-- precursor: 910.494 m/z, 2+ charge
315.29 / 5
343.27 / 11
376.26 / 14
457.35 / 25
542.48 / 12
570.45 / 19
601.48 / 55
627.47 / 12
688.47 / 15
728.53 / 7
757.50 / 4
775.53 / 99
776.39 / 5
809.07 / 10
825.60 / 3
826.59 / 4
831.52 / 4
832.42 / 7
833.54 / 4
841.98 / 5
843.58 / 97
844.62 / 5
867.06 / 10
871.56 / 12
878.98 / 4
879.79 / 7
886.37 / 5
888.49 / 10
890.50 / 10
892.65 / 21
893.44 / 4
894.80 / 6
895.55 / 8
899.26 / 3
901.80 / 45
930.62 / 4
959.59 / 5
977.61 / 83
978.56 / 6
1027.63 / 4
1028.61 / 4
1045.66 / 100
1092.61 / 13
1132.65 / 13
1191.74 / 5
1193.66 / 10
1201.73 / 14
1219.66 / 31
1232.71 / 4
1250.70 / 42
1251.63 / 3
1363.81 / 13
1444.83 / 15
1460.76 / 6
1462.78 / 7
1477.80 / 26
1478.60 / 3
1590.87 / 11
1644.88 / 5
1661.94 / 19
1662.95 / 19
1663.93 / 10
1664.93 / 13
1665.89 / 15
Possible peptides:
#1 [TMT6plex]-LNLGTDSDSSPQK[TMT6plex] (99%)
Chemical formula: C71[13C]8H132N18[15N]2O28 | Monoisotopic mass: 1818.9729 Da | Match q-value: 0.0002 | Taxon: Homo sapiens
Peaks accounted for:
315.29 / 5 [a1]
343.27 / 11 [b1]
376.26 / 14 [y1]
457.35 / 25 [b2]
542.48 / 12 [a3]
570.45 / 19 [b3]
601.48 / 55 [y3]
627.47 / 12 [b4]
688.47 / 15 [y4]
728.53 / 7 [b5]
757.50 / 4 [y5-H2O]
775.53 / 99 [y5]
776.39 / 5 [y5 M+1]
809.07 / 10 [n/a]
825.60 / 3 [b6-H2O]
826.59 / 4 [b6-NH3]
831.52 / 4 [n/a]
832.42 / 7 [n/a]
833.54 / 4 [n/a]
841.98 / 5 [n/a]
843.58 / 97 [b6]
844.62 / 5 [b6 M+1]
867.06 / 10 [n/a]
871.56 / 12 [n/a]
878.98 / 4 [n/a]
879.79 / 7 [n/a]
886.37 / 5 [n/a]
888.49 / 10 [n/a]
890.50 / 10 [y6]
892.65 / 21 [n/a]
893.44 / 4 [n/a]
894.80 / 6 [n/a]
895.55 / 8 [n/a]
899.26 / 3 [n/a]
901.80 / 45 [parent-H2O 2+]
930.62 / 4 [b7]
959.59 / 5 [y7-H2O]
977.61 / 83 [y7]
978.56 / 6 [y7 M+1]
1027.63 / 4 [b8-H2O]
1028.61 / 4 [n/a]
1045.66 / 100 [b8]
1092.61 / 13 [y8]
1132.65 / 13 [b9]
1191.74 / 5 [a10]
1193.66 / 10 [y9]
1201.73 / 14 [b10-H2O]
1219.66 / 31 [b10]
1232.71 / 4 [y10-H2O]
1250.70 / 42 [y10]
1251.63 / 3 [y10 M+1]
1363.81 / 13 [y11]
1444.83 / 15 [b12]
1460.76 / 6 [y12-NH3]
1462.78 / 7 [n/a]
1477.80 / 26 [y12]
1478.60 / 3 [y12 M+1]
1590.87 / 11 [n/a]
1644.88 / 5 [n/a]
1661.94 / 19 [n/a]
1662.95 / 19 [n/a]
1663.93 / 10 [n/a]
1664.93 / 13 [n/a]
1665.89 / 15 [n/a]

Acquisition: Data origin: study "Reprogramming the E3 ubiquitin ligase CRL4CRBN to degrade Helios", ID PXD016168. Species: Homo sapiens. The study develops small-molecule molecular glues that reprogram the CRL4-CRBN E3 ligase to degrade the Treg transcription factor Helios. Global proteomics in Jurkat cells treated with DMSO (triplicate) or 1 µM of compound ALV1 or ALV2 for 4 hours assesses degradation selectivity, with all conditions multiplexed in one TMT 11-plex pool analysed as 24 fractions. Conditions of this sample: run type: fraction series; strain: Jurkat; material: cells; health: T-cell acute lymphoblastic leukemia cell line; time: 4 hours; tmt channels: vehicle (DMSO) x3, ALV1 1 µM, ALV2 1 µM; fraction: 20. Cleaved with trypsin. Peptides were fragmented with CID and the spectra were recorded on Orbitrap Fusion Lumos. Low-resolution MS/MS; allow 0.5 m/z on fragment masses.